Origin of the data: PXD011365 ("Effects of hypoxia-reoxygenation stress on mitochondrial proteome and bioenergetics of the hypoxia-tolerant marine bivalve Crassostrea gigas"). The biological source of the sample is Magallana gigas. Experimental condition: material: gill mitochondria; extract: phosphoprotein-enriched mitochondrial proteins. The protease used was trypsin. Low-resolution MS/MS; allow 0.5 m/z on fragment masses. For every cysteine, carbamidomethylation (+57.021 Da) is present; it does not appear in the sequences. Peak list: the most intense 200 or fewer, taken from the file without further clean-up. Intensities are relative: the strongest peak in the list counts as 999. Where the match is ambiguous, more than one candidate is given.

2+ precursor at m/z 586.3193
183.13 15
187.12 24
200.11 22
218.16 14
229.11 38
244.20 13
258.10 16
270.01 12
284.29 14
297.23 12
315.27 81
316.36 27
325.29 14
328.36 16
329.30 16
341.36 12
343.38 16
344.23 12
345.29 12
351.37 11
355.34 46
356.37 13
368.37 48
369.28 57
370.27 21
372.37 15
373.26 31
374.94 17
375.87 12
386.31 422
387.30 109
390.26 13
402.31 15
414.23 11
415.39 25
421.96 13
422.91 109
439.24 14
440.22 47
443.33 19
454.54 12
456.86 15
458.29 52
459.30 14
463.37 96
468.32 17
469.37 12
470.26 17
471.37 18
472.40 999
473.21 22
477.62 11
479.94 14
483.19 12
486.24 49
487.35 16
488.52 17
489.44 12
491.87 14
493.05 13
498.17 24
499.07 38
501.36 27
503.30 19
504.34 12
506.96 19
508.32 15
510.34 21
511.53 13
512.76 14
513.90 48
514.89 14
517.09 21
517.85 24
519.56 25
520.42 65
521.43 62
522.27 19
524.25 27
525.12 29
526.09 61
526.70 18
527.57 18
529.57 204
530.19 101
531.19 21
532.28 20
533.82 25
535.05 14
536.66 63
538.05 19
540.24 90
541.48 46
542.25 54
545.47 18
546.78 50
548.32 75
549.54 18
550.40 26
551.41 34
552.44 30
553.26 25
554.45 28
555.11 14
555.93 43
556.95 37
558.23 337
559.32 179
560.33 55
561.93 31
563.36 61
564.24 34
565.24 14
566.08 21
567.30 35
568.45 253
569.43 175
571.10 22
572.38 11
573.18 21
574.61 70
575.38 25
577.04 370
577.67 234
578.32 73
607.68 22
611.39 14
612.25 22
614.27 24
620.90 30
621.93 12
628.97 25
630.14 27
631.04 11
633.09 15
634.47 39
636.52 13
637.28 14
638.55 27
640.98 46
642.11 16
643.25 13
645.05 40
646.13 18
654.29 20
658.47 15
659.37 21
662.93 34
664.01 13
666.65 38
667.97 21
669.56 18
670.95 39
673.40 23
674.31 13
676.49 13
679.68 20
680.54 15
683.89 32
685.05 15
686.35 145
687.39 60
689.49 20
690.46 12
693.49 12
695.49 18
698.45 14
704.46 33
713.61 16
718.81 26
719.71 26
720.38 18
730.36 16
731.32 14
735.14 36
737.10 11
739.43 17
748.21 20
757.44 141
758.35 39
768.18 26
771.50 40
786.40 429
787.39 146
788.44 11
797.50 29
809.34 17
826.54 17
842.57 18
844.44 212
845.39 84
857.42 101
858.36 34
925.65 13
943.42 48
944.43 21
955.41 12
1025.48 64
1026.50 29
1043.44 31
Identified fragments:
200.11: y2-18
229.11: b2
315.27: y3
386.31: y4
387.30: y4 M+1
422.91: y9(2+)
458.29: a5
463.37: y10-18(2+)
472.40: y10(2+)
486.24: b5
487.35: b5 M+1
501.36: y5
530.19: y11(2+)
540.24: y6-18
558.23: y6
577.04: precursor-18(2+)
614.27: b6
686.35: y7
687.39: y7 M+1
757.44: y8
758.35: y8 M+1
786.40: b8
787.39: b8 M+1
844.44: y9
845.39: y9 M+1
857.42: b9
858.36: b9 M+1
943.42: y10
944.43: y10 M+1
1025.48: b11
1026.50: b11 M+1
Top hit: IDVSAKGDAPAK (secure)
Monoisotopic mass: 1170.6245 Da | Bonds covered: 10 of 11 | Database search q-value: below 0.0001 | Residues whose order the peaks leave open: P10-A11